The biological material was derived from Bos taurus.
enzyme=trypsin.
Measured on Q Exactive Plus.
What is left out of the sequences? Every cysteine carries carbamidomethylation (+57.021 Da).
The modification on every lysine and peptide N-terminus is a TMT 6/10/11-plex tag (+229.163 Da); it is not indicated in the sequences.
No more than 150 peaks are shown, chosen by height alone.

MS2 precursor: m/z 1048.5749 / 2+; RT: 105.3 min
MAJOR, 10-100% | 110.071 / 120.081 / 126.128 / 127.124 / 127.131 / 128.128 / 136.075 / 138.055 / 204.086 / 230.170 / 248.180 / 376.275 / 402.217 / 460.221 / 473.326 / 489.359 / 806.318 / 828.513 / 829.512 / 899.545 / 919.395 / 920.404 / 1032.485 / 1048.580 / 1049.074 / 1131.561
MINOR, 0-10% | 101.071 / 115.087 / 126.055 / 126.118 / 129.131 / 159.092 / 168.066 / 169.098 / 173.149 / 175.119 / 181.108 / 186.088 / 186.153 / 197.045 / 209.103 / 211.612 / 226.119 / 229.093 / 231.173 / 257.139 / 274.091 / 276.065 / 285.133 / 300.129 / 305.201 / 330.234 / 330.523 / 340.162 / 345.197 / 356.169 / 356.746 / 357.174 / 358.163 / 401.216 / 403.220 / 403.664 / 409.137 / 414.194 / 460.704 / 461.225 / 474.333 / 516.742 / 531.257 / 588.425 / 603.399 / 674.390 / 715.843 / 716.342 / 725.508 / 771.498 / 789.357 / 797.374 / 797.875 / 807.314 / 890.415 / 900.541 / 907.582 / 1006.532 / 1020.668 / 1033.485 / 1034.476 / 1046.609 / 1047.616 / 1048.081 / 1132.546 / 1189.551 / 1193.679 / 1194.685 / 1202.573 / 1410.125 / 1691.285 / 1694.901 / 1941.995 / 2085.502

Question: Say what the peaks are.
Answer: 120.081 F immonium; 126.118 reporter ion; 126.128 reporter ion; 127.124 reporter ion; 127.131 reporter ion; 128.128 reporter ion; 129.131 reporter ion; 159.092 W immonium; 230.170 cleaved tag; 231.173 cleaved tag M+1; 376.275 y1+; 401.216 int(TWL); 402.217 b2+; 403.220 b2+ M+1; 489.359 y2+; 588.425 y3+; 789.357 b6+; 890.415 b7+; 907.582 y6+; 1020.668 y7+; 1048.580 parent++; 1049.074 parent++ M+1; 1189.551 b9+; 1694.901 y13+

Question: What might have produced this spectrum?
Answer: GN[+0.9840]SEGNTWLTAFVLK
Certainty: 95%

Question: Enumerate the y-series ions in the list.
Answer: y1, y2, y3, y6, y7 and y13.

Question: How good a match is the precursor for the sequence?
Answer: Calc. m/z 1048.5751, error -0.1 ppm.

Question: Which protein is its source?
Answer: Alpha-2-macroglobulin (A2M, Q7SIH1), residues 1070 to 1084.